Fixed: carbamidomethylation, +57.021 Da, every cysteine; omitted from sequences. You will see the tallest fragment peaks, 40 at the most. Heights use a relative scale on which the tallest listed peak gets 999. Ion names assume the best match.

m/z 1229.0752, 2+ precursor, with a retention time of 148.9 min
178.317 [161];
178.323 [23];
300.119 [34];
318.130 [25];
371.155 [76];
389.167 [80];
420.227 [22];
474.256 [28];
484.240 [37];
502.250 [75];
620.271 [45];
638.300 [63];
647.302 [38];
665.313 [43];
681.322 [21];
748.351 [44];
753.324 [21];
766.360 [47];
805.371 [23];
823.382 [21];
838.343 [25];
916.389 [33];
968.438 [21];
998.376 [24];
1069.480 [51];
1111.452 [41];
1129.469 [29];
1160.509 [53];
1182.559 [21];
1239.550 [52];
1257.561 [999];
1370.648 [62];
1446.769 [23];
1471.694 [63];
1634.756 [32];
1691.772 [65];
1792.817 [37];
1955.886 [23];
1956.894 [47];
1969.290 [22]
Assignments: 420.227 = y3, 638.300 = y5, 753.324 = y6, 916.389 = y7, 1160.509 = y9, 1257.561 = y10, 1370.648 = y11, 1471.694 = y12, 1634.756 = y13, 1691.772 = y14, 1792.817 = y15, 1955.886 = y16, 318.130 = b3, 389.167 = b4, 502.250 = b5, 665.313 = b6, 766.360 = b7, 823.382 = b8, 1239.550 = y10-18, 300.119 = b3-18, 371.155 = b4-18, 484.240 = b5-18, 647.302 = b6-18, 748.351 = b7-18, 805.371 = b8-18, 968.438 = b9-18, 1069.480 = b10-18, 1182.559 = b11-18, 474.256 = a5, 620.271 = internal PPFYD, 1956.894 = y16 13C
Top candidate: TDTAIYTGYTIPPFYDSMCLK
Probability correct: 99%
Modified residues: only the fixed ones
Elemental formula: C112H165N23O35S2
Mass error: +3.2 ppm
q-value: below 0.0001
Measured neutral mass: 2456.136 Da

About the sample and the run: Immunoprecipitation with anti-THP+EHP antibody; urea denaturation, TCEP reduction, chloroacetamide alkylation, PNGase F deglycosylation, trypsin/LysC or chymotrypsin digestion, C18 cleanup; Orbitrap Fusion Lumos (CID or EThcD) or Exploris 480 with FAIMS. Recorded for this sample: organism: Homo sapiens; method: Orbitrap Fusion Lumos, trypsin digest, EThcD. Protein cleavage by trypsin. Ions fragmented via HCD.